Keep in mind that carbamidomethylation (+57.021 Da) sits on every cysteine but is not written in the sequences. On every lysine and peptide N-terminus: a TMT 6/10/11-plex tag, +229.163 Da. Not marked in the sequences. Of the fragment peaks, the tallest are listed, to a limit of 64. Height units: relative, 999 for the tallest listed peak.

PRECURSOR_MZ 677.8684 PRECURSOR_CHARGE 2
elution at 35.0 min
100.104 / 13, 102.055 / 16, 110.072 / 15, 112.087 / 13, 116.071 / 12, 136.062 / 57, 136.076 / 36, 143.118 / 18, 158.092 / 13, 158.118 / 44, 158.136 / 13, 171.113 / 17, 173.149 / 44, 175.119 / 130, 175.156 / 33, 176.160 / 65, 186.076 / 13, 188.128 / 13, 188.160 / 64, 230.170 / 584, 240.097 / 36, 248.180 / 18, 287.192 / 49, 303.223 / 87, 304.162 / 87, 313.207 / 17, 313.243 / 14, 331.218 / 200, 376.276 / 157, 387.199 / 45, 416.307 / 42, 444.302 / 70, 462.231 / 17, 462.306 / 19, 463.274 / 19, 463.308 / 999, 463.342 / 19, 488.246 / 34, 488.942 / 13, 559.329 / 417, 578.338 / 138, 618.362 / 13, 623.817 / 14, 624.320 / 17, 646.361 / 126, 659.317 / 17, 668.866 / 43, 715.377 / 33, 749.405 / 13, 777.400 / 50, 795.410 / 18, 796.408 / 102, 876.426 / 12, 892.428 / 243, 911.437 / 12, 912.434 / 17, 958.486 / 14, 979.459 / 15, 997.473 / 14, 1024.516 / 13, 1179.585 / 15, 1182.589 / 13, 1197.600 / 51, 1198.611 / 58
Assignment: TLDSMN(+0.98)SK, 99%
Modifications: deamidation on N6 | Calculated mass: 1353.7216 Da | Precursor error: +0.5 ppm | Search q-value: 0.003 | Source protein: Glycogen [starch] synthase, muscle (Gys1, Q9Z1E4)
Peak labels:
376.276,y1
463.308,y2
578.338,y3
796.408,y5
911.437,y6
1024.516,y7
331.218,b1
444.302,b2
559.329,b3
646.361,b4
777.400,b5
892.428,b6
979.459,b7
303.223,a1
416.307,a2
618.362,a4
749.405,a5
668.866,parent-H2O++
230.170,cleaved tag

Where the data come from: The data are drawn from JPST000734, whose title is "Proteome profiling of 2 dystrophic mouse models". This sample is of Mus musculus origin. Sample conditions: strain: C57BL/6 background; material: tibialis anterior muscle; health: mixed: healthy and Duchenne muscular dystrophy models; time: 16 weeks of age; multiplexed genotypes: wild type, mdx, mdx52 (3 mice each); fraction: IEF fraction 13. The protein sample was treated with trypsin for digestion. Recorded with HCD fragmentation (instrument: Q Exactive).